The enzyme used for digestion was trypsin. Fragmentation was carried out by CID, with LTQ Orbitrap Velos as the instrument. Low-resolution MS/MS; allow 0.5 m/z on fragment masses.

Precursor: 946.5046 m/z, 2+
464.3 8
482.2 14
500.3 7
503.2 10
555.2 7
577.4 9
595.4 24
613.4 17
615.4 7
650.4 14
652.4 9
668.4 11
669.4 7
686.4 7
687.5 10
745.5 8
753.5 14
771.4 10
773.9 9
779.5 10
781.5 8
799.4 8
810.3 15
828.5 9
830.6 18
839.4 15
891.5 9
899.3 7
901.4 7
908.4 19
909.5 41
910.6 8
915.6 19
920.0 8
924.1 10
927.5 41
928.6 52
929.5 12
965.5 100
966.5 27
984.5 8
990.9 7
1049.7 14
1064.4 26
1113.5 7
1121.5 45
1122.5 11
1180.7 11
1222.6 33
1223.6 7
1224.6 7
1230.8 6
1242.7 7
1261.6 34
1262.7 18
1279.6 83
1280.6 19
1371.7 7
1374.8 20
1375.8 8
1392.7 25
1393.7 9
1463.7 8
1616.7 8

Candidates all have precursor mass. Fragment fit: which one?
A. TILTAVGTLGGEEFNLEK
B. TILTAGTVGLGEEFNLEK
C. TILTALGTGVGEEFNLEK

Option: C; peptide: TILTALGTGVGEEFNLEK. The b and y ions that match come to 14 for A, 15 for B and 21 for C.

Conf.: firm, 99%
Interpreted peaks:
482.2	b5-H2O
500.3	b5
503.2	y4
595.4	b6-H2O
613.4	b6
650.4	y5
652.4	b7-H2O
753.5	b8-H2O
771.4	b8
773.9	y15-H2O++
779.5	y6
828.5	b9
830.6	y16-H2O++
839.4	y16++
891.5	y7-NH3
908.4	y7
909.5	b10-H2O
910.6	b10-H2O isotope
927.5	b10
965.5	y8
966.5	y8 isotope
984.5	b11
1064.4	y9
1113.5	b12
1121.5	y10
1122.5	y10 isotope
1222.6	y11
1223.6	y11 isotope
1242.7	b13
1261.6	y12-H2O
1262.7	y12-H2O isotope
1279.6	y12
1280.6	y12 isotope
1371.7	b14-H2O
1374.8	y13-H2O
1375.8	y13-H2O isotope
1392.7	y13
1393.7	y13 isotope
1463.7	y14
1616.7	b16